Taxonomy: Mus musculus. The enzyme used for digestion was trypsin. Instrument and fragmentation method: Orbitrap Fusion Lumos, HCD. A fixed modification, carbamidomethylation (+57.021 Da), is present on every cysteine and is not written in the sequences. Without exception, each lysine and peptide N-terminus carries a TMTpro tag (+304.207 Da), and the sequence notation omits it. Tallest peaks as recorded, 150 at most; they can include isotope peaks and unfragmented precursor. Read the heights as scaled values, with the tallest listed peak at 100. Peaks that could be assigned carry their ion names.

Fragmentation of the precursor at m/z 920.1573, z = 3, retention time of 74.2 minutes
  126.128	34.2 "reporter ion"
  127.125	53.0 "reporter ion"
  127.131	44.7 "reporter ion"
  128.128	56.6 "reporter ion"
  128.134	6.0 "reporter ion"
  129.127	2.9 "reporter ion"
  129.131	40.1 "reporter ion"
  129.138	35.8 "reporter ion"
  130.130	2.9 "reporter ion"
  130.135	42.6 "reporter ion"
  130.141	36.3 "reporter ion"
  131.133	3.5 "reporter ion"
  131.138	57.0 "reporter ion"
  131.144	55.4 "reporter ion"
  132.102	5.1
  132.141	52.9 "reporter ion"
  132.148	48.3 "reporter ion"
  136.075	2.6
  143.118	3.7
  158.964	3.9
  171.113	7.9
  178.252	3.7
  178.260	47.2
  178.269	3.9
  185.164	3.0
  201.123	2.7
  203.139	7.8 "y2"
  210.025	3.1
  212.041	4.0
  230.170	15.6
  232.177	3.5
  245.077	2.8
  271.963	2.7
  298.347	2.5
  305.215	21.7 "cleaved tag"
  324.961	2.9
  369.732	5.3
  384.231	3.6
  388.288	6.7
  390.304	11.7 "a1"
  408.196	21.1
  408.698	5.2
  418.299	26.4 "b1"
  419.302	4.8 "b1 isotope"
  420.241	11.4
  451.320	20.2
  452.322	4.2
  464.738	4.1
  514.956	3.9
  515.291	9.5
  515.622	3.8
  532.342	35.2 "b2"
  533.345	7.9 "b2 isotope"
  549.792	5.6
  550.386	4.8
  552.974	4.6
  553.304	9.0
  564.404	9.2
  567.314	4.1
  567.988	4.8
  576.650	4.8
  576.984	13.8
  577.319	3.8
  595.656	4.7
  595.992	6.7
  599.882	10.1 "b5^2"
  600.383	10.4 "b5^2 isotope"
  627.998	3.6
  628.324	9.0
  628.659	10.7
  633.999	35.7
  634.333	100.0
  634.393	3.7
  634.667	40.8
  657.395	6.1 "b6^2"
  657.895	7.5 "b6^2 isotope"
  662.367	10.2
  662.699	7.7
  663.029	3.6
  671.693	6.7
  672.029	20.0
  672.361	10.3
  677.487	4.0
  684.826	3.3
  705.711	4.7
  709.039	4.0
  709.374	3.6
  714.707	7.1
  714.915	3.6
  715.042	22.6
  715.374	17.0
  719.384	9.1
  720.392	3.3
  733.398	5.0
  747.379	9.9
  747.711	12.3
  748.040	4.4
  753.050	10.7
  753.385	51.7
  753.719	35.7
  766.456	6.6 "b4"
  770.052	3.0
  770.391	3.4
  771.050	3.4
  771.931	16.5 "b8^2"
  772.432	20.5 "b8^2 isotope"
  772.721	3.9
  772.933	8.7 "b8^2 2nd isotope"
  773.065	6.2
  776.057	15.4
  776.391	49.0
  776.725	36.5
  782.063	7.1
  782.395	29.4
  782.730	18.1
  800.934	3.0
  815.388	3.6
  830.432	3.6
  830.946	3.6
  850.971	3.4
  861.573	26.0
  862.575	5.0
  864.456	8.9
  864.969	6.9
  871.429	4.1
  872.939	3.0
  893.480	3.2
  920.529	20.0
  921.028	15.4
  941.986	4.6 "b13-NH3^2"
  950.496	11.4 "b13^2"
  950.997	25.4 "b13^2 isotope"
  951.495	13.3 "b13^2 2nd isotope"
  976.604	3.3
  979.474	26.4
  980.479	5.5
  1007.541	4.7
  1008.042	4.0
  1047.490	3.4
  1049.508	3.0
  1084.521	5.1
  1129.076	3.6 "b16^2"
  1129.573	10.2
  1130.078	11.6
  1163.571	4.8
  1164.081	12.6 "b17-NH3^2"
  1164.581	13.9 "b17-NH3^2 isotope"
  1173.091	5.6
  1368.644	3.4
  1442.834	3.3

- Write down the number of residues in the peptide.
  Its length is 21 residues.

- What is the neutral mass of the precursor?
  In daltons, 2757.450, from (m/z − 1.00728) × 3.

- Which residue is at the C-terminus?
  The residue is leucine or isoleucine (L/I).

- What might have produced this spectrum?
  LNPHKDNDGGAGDLEDSLVAL
Confidence in the match: almost certain, 99%
Likely co-fragmented peptide: DIEAMDPSILK, 2+, precursor 920.53. Ions: 451.320 (y1), 564.404 (y2), 662.367 (b3), 677.487 (y3), 861.573 (y5), 976.604 (y6), 979.474 (b6)